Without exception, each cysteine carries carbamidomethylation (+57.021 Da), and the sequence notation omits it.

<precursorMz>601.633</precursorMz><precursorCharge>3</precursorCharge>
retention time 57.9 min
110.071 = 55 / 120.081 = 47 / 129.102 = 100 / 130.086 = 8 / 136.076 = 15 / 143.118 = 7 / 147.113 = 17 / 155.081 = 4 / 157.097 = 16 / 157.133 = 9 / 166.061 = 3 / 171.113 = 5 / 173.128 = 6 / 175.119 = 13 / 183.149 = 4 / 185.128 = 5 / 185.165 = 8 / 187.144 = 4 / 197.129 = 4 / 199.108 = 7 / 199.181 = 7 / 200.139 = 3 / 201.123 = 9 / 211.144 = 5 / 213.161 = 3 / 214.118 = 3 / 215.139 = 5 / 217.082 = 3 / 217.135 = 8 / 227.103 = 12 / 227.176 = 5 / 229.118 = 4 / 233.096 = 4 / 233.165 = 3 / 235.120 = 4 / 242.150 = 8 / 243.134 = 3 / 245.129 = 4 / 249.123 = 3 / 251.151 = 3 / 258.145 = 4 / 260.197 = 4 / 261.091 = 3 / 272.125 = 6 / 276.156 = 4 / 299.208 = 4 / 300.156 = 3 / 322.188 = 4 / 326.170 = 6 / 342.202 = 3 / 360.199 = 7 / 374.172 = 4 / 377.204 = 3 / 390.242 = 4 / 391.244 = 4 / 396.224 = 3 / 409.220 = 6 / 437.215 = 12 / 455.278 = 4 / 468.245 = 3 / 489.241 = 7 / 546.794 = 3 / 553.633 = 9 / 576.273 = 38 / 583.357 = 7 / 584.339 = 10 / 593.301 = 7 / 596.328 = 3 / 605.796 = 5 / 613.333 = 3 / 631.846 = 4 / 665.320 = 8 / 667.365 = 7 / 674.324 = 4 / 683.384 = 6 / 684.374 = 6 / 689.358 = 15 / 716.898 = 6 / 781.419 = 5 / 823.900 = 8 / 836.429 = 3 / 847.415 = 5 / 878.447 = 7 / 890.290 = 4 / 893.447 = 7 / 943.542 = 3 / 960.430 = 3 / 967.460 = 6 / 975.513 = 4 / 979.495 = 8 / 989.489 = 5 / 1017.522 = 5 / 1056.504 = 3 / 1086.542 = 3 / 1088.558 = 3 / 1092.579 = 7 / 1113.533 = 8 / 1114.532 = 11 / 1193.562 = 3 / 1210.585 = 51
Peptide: GVDAIHPGYGFLSENAR (99%)
Monoisotopic mass: 1801.8747 Da | Explained intensity: 61% | Bonds covered: 13 of 16 | Observed mass: 1801.877 Da | Termini: one end was not made by the enzyme | Order not shown by the fragments: G1-V2, A4-I5, N15-A16
Labelled peaks: y1 175.119, y3 360.199, y4 489.241, y5 576.273, y6 689.358, y7 836.429, y8 893.447, y9 1056.504, y10 1113.533, y11 1210.585, y11²⁺ 605.796, y12²⁺ 674.324, y15²⁺ 823.900, b2 157.097, b3 272.125, b6 593.301, b10 967.460, b11 1114.532, y11-NH3 1193.562, y12-H2O²⁺ 665.320, a2 129.102, a11 1086.542, int(PG) 155.081, int(AI-CO) 157.133, int(LS-CO) 173.128, int(AI) 185.128, int(LS) 201.123, int(SE) 217.082, int(HP) 235.120, int(IH) 251.151, int(DAI) 300.156, int(AIH) 322.188, int(DAIH) 437.215, Imm-H 110.071, Imm-F 120.081, Imm-Y 136.076

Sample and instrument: The proteins were cleaved with trypsin. Tandem mass spectra were obtained on Orbitrap Exploris 480 by means of HCD fragmentation.